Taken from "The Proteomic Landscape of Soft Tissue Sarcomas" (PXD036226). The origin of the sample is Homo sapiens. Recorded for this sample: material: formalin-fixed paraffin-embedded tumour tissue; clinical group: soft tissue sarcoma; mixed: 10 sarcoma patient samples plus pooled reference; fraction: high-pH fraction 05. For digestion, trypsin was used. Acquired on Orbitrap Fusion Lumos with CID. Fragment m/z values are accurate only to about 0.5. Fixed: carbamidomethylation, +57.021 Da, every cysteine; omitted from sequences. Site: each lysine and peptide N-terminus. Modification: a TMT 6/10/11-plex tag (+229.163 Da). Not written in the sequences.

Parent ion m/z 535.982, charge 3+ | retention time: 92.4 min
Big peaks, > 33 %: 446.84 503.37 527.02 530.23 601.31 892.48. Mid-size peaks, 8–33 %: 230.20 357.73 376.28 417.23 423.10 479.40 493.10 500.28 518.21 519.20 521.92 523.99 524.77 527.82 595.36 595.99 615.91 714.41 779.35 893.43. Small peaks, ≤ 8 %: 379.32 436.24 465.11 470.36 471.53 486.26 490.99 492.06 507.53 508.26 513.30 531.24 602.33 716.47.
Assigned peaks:
417.23	y3 +NQR
530.23	y4 +I
601.31	y5 +A
714.41	y6 +L
357.73	y6++
779.35	b5
892.48	b6 +L
446.84	b6++
503.37	b7++ +L
595.36	b9++ +AI
716.47	b11++ +NQ
513.30	y4-NH3
531.24	y4 M+1
602.33	y5 M+1
893.43	b6 M+1
Likeliest peptide: TN(+0.98)YLGLLAINQR (confidence 85%)
Modifications: deamidation on N2
Calculated mass: 1604.9089 Da
Explained intensity: 60%
Bond coverage: 6 of 11
Protein: Eosinophil peroxidase (EPX, P11678)
Position in protein: 329-340
Protein's organism: Homo sapiens
Order not shown by the fragments: T1-G5, N10-Q11